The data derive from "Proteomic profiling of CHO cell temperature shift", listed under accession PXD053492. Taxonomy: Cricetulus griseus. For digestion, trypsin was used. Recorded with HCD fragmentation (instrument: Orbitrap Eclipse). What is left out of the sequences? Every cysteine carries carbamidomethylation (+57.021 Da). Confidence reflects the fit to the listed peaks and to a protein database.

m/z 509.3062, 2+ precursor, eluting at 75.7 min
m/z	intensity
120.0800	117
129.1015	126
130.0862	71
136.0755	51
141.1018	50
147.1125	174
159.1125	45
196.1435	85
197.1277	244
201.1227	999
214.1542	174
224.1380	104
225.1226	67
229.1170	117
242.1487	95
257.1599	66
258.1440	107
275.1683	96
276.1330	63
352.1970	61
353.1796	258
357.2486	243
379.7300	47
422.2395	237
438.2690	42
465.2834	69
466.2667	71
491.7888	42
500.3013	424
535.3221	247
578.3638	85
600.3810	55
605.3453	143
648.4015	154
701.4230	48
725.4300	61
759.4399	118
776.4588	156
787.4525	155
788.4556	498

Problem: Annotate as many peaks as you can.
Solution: 120.0800 = Imm-F; 129.1015 = y1-H2O; 130.0862 = y1-NH3; 147.1125 = y1; 214.1542 = a2; 224.1380 = b2-H2O; 225.1226 = b2-NH3; 242.1487 = b2; 257.1599 = y2-H2O; 258.1440 = y2-NH3; 275.1683 = y2; 276.1330 = int. FQ; 352.1970 = b3-H2O; 353.1796 = b3-NH3; 422.2395 = y3; 465.2834 = b4-H2O; 466.2667 = b4-NH3; 500.3013 = parent-H2O^2; 535.3221 = y4; 578.3638 = b5-H2O; 648.4015 = y5; 725.4300 = b6-H2O; 759.4399 = y6-NH3; 776.4588 = y6

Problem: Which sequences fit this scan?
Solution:
1. QLQILFQK - confident

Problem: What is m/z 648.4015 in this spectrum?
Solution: m/z 648.4015: y5, the last 5 residues (ILFQK), charge 1+.

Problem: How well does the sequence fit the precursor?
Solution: The m/z should be 509.3082 in theory, so the error is -3.9 ppm.

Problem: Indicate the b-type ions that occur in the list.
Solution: b2.

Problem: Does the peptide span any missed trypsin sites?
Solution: There are none.